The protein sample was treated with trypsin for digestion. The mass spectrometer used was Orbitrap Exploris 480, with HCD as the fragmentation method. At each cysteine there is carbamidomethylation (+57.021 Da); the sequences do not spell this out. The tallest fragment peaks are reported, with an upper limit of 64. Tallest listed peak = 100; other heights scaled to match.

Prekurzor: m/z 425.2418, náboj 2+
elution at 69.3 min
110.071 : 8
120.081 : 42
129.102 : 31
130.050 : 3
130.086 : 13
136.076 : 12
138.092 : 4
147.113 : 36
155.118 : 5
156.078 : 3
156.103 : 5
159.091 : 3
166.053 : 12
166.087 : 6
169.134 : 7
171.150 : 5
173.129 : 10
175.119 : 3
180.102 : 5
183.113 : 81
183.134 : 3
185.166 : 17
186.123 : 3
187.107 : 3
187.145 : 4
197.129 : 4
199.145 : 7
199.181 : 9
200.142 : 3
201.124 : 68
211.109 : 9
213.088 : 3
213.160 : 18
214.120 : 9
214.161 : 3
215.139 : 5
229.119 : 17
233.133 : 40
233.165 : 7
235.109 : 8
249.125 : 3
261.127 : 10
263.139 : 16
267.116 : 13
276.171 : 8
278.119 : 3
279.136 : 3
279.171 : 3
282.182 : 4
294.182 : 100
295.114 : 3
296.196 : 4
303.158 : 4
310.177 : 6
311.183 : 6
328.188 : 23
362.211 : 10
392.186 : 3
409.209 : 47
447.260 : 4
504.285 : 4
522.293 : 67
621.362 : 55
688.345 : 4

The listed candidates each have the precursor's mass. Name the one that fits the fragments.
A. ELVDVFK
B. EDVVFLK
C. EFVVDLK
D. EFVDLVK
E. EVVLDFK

Option: E; peptide: EVVLDFK. In terms of matched b and y ions, the counts are 2 for A, 1 for B, 1 for C, 1 for D and 8 for E.

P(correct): 0.99
What each peak is:
* 147.11 = y1
* 294.18 = y2
* 409.21 = y3
* 522.29 = y4
* 621.36 = y5
* 311.18 = y5(2+)
* 229.12 = b2
* 328.19 = b3
* 129.10 = y1-H2O
* 130.09 = y1-NH3
* 276.17 = y2-H2O
* 392.19 = y3-NH3
* 504.29 = y4-H2O
* 211.11 = b2-H2O
* 310.18 = b3-H2O
* 201.12 = a2
* 171.15 = int. VV-CO
* 185.17 = int. VL-CO
* 199.15 = int. VV
* 213.16 = int. VL
* 120.08 = Imm-F